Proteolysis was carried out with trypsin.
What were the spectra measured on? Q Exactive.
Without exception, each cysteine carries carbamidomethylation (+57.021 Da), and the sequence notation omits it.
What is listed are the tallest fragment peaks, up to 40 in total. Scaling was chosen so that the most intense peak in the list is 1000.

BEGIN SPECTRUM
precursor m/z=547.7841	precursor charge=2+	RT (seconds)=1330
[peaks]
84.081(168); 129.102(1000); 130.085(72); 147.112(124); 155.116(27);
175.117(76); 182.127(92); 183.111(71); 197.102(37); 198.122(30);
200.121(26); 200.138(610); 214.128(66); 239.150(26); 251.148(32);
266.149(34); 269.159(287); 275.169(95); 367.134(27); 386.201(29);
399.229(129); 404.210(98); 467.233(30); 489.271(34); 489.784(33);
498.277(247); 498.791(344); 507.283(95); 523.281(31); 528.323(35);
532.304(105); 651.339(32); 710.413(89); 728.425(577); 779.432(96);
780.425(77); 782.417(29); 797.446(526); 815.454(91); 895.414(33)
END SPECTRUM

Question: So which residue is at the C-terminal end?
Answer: The residue is lysine (K).

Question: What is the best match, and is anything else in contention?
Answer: AKS(+79.97)PVKEGAK
Certainty: confident

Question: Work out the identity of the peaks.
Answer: y1 (147.112); y3 (275.169); y4 (404.210); y5 (532.304); y7 (728.425); y8 (895.414); b2 (200.138); b3 (367.134); y1-18 (129.102); y1-17 (130.085); y4-18 (386.201); y7-18 (710.413); y8-98 (797.446); y8-98^2+ (399.229); b2-18 (182.127); b2-17 (183.111); b3-98 (269.159); b8-98 (779.432); parent-98^2+ (498.791); Imm-K-17 (84.081)